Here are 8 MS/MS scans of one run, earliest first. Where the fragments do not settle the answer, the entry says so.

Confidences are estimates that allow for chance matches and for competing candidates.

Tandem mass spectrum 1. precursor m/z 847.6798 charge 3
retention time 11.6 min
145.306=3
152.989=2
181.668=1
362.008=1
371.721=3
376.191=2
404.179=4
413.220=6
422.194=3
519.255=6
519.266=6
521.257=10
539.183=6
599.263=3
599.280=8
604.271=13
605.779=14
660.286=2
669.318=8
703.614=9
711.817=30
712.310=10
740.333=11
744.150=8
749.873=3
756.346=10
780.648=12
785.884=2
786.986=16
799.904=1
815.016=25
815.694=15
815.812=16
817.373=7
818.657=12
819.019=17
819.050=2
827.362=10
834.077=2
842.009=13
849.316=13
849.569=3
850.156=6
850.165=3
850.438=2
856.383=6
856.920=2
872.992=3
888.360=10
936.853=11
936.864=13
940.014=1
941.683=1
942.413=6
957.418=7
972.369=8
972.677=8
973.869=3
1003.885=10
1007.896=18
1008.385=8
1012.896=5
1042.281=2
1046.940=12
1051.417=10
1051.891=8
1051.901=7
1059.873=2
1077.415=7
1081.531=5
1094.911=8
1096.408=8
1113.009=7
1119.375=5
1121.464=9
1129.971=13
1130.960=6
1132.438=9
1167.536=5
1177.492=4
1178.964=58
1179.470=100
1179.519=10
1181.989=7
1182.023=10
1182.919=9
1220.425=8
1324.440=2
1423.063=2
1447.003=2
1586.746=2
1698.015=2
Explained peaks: 519.26: y4; 1119.38: y10; 936.85: y17(2+); 972.37: y18(2+); 1007.90: y19(2+); 1051.42: y20(2+); 1094.91: y21(2+); 1178.96: y23(2+); 669.32: b8; 756.35: b9; 942.41: b11; 604.27: b13(2+); 711.82: b15(2+); 827.36: b18(2+); 849.32: y15-17(2+); 1129.97: y23-98(2+); 815.02: p-98(3+); 842.01: p-17(3+); 1179.47: y23(2+) M+1
ID: SPPASSAASADQHSQSGSSS(+79.97)DNTER
Confidence: 40%
Other possibilities: SPPASSAASADQHSQSGSS(+79.97)SDNTER (35%); SPPASSAASADQHSQSGS(+79.97)SSDNTER (20%)
The site of the modification is ambiguous.

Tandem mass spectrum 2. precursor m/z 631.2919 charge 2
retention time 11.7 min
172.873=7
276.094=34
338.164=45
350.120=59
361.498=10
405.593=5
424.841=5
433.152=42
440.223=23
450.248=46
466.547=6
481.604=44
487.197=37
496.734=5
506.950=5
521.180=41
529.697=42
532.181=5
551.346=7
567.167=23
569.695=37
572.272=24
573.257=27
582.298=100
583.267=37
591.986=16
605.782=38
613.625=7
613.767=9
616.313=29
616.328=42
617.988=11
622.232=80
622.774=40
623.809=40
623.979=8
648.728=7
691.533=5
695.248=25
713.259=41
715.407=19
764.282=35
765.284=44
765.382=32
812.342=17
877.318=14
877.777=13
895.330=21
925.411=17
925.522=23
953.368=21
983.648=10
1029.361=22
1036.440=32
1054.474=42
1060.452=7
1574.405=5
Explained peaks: 713.26: y5; 812.34: y6; 925.41: y7; 450.25: b4; 695.25: y5-18; 1036.44: y8-17; 582.30: p-98(2+); 622.77: p-17(2+)
ID: AHQLVHEGY(+79.97)K
Confidence: 90%

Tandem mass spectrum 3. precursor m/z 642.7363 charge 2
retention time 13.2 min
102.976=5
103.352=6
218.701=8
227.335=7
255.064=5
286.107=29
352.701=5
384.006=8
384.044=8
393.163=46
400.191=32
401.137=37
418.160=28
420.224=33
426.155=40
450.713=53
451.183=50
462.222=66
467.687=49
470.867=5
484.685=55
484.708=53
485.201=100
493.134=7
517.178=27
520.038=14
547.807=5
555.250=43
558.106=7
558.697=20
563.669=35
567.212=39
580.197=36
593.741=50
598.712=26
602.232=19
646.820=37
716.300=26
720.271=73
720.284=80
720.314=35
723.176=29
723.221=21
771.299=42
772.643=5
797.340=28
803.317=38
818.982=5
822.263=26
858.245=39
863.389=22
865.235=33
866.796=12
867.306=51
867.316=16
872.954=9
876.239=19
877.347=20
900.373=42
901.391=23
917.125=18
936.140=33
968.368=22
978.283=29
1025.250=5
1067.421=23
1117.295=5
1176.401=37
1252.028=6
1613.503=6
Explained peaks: 420.22: y4; 720.28: y6; 867.32: y7; 968.37: y8; 484.69: y8(2+); 418.16: b4; 865.24: b7; 803.32: y7-64; 401.14: b4-17; 978.28: b8-18; 593.74: p-98(2+)
ID: DNSTM(+15.99)GY(+79.97)MAAK
Confidence: 90%

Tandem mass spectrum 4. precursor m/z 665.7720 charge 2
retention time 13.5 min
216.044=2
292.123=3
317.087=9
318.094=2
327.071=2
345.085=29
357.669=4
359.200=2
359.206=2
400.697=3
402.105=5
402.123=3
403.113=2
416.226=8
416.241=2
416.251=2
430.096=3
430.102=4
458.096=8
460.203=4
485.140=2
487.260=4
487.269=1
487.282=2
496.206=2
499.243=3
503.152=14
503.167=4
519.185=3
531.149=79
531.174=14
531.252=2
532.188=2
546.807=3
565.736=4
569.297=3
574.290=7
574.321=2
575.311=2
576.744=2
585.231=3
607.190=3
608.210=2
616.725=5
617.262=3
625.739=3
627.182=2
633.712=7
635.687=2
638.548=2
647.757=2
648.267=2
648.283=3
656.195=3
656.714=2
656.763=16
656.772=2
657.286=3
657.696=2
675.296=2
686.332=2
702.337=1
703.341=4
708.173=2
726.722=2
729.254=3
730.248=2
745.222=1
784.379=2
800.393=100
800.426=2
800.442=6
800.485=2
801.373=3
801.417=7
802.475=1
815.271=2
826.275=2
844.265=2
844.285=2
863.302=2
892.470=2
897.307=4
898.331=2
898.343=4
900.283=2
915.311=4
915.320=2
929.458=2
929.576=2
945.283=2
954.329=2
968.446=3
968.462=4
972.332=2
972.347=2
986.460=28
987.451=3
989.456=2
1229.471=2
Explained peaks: 359.21: y3; 416.23: y4; 487.26: y5; 574.29: y6; 703.34: y7; 800.39: y8; 400.70: y8(2+); 986.46: y10; 1229.47: y11; 345.09: b2; 402.11: b3; 531.15: b4; 844.29: b7; 915.31: b8; 972.33: b9; 968.45: y10-18; 327.07: b2-18; 826.28: b7-18; 897.31: b8-18; 954.33: b9-18; 317.09: a2; 503.15: a4; 656.76: p-18(2+); 430.10: Y(+79.97)GE internal; 216.04: imm Y(ph)
ID: TY(+79.97)GEPESAGPSR
Confidence: 99%

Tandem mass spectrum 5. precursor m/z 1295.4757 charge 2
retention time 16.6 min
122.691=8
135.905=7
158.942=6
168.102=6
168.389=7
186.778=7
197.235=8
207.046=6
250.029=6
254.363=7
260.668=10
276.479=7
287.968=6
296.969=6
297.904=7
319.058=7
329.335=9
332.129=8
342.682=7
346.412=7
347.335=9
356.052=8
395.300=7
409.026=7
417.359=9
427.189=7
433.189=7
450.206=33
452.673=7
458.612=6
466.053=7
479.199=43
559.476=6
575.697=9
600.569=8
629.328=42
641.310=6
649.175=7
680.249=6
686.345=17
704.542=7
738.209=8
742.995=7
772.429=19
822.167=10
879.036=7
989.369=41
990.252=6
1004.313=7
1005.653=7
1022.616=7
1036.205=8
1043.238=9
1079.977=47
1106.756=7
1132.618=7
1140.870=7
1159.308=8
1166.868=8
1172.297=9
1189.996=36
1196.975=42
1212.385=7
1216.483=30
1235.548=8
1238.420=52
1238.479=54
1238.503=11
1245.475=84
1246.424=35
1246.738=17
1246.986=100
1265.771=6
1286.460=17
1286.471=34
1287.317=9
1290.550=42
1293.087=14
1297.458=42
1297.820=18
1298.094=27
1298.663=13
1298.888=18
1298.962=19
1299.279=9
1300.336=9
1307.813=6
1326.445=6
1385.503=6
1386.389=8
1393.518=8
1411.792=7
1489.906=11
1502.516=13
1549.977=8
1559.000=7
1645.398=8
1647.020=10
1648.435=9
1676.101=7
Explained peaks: 629.33: y6; 686.35: y7; 1290.55: y12; 450.21: b4; 433.19: b4-17; 1286.47: p-18(2+)
ID: HTPNTS(+79.97)DNEGS(+79.97)DTEVC(+57.02)GPNSPSK
Confidence: 10%
Other possibilities: HTPNTSDNEGS(+79.97)DT(+79.97)EVC(+57.02)GPNSPSK (10%); HTPNT(+79.97)S(+79.97)DNEGSDTEVC(+57.02)GPNSPSK (10%); HT(+79.97)PNTS(+79.97)DNEGSDTEVC(+57.02)GPNSPSK (5%)
The site of the modification is ambiguous.

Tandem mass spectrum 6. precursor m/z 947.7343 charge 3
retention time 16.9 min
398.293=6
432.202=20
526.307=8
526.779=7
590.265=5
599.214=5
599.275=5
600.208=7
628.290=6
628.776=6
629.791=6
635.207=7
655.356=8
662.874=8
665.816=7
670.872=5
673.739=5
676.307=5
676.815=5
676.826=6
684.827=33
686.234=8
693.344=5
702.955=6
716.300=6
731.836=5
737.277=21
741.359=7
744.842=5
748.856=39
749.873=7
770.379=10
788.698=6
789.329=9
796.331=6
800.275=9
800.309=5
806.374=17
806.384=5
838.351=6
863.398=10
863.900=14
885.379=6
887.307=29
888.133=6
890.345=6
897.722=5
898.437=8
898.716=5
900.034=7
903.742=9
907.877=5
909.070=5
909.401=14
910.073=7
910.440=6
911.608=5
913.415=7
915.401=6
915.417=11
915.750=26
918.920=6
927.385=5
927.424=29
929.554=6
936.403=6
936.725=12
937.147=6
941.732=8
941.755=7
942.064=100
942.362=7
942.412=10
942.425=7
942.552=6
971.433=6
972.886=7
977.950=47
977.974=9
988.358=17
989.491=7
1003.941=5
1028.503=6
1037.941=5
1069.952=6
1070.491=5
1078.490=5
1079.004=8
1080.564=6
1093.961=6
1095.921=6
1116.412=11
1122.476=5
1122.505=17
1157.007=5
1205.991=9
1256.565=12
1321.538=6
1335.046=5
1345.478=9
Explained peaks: 432.20: y3; 686.23: y5; 800.28: y6; 887.31: y7; 988.36: y8; 1116.41: y9; 1345.48: y11; 737.28: y12(2+); 907.88: y15(2+); 526.31: b4; 655.36: b5; 770.38: b6; 898.44: b7; 628.29: b10(2+); 684.83: b11(2+); 748.86: b12(2+); 806.37: b13(2+); 863.40: b14(2+); 927.42: b15(2+); 977.95: b16(2+); 1078.49: b18(2+); 789.33: y7-98; 744.84: y13-98(2+); 676.31: b11-17(2+); 918.92: b15-17(2+); 941.73: p-18(3+); 942.06: p-17(3+); 863.90: b14(2+) M+1
ID: RQLQEDQENNLQDNQTSNSS(+79.97)PC(+57.02)R
Confidence: 80%
Other possibilities: RQLQEDQENNLQDNQTSNS(+79.97)SPC(+57.02)R (15%)
The site of the modification is ambiguous.

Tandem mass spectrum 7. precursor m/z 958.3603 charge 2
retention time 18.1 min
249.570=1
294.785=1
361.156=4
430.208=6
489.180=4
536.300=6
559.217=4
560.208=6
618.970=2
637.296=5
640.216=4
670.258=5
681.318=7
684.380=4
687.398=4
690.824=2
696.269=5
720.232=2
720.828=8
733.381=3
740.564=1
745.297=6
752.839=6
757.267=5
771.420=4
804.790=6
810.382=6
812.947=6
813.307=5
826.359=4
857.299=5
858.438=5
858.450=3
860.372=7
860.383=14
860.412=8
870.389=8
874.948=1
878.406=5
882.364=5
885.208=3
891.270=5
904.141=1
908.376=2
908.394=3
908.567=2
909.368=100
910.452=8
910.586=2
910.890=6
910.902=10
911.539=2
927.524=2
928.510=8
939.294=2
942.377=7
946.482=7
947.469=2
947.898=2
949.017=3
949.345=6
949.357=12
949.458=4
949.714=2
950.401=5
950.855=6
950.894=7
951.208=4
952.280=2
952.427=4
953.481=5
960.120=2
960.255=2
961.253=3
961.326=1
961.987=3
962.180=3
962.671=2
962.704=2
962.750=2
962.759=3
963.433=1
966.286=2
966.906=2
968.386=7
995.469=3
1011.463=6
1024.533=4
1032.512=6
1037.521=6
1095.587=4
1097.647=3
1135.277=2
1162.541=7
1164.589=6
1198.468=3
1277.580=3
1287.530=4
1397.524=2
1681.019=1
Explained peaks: 684.38: y6; 771.42: y7; 858.44: y8; 1032.51: y10; 361.16: b4-98; 909.37: p-98(2+); 949.36: p-18(2+)
ID: AGYS(+79.97)T(+79.97)DESSSSSLHATR
Confidence: 35%
Other possibilities: AGY(+79.97)S(+79.97)TDESSSSSLHATR (25%); AGY(+79.97)ST(+79.97)DESSSSSLHATR (20%)
The site of the modification is ambiguous.

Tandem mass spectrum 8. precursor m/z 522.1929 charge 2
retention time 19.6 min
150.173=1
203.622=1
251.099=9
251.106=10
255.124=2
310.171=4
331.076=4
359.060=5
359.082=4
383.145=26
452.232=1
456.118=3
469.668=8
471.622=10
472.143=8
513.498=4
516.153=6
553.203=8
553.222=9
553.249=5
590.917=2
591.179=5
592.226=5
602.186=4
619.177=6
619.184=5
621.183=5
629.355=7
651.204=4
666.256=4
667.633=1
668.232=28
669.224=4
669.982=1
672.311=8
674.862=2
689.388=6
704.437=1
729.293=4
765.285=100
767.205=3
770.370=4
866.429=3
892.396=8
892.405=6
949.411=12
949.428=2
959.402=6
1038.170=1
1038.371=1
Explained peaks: 310.17: y2; 553.20: y3; 668.23: y4; 765.29: y5; 383.15: y5(2+); 651.20: y4-17; 251.11: a2; 359.06: DY(+79.97) internal; 456.12: PDY(+79.97) internal; 619.18: YPDY(+79.97) internal
ID: DYPDY(+79.97)YK
Confidence: 85%
Other possibilities: DYPDYY(+79.97)K (15%)
The site of the modification is ambiguous.

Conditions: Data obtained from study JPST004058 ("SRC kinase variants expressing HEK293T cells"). The sample is from Homo sapiens. Digestion protease: trypsin.